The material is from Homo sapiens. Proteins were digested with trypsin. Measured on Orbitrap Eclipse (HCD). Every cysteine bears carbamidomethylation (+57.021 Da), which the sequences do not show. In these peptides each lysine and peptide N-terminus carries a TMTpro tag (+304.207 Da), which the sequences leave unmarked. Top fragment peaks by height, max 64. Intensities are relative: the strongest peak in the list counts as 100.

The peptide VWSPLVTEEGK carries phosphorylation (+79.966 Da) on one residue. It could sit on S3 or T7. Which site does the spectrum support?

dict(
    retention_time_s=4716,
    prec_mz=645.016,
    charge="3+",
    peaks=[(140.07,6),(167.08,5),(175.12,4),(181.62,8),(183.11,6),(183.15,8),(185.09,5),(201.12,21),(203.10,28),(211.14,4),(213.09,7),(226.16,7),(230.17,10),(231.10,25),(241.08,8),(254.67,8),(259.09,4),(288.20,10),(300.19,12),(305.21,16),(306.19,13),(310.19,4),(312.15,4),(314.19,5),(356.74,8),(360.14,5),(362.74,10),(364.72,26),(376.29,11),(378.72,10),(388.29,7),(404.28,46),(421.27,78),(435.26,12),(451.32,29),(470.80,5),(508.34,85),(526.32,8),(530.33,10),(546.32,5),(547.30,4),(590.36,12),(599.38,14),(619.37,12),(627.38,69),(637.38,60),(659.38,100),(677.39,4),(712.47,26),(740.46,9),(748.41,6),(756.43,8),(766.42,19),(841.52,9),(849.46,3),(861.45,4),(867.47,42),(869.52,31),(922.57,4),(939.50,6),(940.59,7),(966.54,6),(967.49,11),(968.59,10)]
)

Result: site S3, VWS[+79.9663]PLVTEEGK. Ion evidence (y5 at 867.47, y6 at 966.54 and b5 at 967.49) fits S3, not T7.

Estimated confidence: almost certain, 99%
Marked peaks: {"int(VT-18)": 183.11, "int(PL-28)": 183.15, "int(VT)": 201.12, "int(TE-28)": 203.10, "int(PL)": 211.14, "int(TE-18)": 213.09, "y1(2+)": 226.16, "int(TE)": 231.10, "int(EE-18)": 241.08, "y2(2+)": 254.67, "int(EE)": 259.09, "tag ion": 305.21, "y3-18(2+)": 310.19, "int(TEE)": 360.14, "a1": 376.29, "b1": 404.28, "y1": 451.32, "y2": 508.34, "b2": 590.36, "y3-18": 619.37, "y3": 637.38, "b3-98": 659.38, "y4-18": 748.41, "b4-98": 756.43, "y4": 766.42, "y5-18": 849.46, "y5": 867.47, "b5-98": 869.52, "a5": 939.50, "y6": 966.54, "b5": 967.49, "b6-98": 968.59}